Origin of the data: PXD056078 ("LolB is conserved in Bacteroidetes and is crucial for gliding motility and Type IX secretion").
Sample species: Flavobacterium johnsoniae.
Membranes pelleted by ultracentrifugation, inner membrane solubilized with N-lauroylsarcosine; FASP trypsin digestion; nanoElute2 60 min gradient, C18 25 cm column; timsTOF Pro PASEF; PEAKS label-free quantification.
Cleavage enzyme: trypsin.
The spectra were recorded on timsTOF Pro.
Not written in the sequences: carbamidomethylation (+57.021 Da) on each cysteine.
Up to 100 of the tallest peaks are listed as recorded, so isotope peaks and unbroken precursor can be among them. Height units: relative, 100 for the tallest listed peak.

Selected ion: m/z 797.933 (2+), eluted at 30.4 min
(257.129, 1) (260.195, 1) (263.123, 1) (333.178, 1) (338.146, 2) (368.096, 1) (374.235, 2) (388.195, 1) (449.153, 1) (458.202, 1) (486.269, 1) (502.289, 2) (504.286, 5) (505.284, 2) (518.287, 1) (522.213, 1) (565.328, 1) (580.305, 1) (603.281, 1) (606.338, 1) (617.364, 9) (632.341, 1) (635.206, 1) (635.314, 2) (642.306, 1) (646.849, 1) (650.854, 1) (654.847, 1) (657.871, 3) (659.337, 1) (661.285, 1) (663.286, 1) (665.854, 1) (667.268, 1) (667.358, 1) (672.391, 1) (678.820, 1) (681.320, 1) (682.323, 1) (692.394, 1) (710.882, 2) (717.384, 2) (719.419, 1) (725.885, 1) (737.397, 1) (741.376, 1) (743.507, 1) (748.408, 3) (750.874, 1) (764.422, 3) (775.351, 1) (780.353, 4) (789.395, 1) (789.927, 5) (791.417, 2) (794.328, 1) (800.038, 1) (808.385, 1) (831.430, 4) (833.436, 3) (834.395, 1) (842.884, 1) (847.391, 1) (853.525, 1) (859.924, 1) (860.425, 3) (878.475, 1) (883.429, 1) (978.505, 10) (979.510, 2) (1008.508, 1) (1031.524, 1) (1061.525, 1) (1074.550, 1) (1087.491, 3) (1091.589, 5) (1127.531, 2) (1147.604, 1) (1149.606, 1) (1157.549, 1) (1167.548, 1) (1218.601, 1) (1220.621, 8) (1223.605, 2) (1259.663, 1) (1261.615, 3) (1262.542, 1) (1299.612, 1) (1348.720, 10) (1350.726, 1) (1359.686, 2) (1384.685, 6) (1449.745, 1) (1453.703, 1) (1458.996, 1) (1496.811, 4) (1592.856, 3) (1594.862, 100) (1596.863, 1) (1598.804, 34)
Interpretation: VFKEIFNTNQNIK (confident)
Mods: none
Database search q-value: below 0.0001
Observed mass: 1593.851 Da
Marked peaks: 260.20 y2, 374.24 y3, 486.27 b4-H2O, 502.29 y4, 504.29 b4, 617.36 b5, 659.34 b11-H2O(2+), 665.85 y11-H2O(2+), 717.38 y6, 748.41 y12(2+), 764.42 b6, 831.43 y7, 878.48 b7, 978.51 y8, 979.51 y8 13C, 1074.55 y9-NH3, 1091.59 y9, 1220.62 y10, 1348.72 y11, 1594.86 precursor